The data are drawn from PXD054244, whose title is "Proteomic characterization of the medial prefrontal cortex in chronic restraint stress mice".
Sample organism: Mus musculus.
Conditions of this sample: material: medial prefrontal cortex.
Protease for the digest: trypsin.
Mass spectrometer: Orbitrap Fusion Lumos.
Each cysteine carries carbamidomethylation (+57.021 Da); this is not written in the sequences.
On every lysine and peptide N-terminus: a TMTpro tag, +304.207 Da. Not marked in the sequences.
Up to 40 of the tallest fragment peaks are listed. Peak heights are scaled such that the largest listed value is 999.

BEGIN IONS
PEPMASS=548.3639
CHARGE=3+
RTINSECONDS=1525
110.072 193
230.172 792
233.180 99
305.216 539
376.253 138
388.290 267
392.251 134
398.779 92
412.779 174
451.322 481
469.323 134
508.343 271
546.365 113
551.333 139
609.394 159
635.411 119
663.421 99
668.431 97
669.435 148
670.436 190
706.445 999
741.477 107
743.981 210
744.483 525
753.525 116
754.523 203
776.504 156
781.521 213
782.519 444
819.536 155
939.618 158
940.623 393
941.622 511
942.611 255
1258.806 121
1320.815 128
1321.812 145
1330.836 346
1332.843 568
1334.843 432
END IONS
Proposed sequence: SKLPTGK (0.99)
PTMs: only the fixed ones
Precursor mass error: +6.0 ppm
Share of listed intensity explained: 29%
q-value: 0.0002
Species: Mus musculus
Observed mass: 1642.070 Da
Peak labels:
m/z 451.32: y1
m/z 508.34: y2
m/z 609.39: y3
m/z 706.45: y4
m/z 819.54: y5
m/z 392.25: b1
m/z 412.78: b2^2+
m/z 469.32: b3^2+
m/z 305.22: intact tag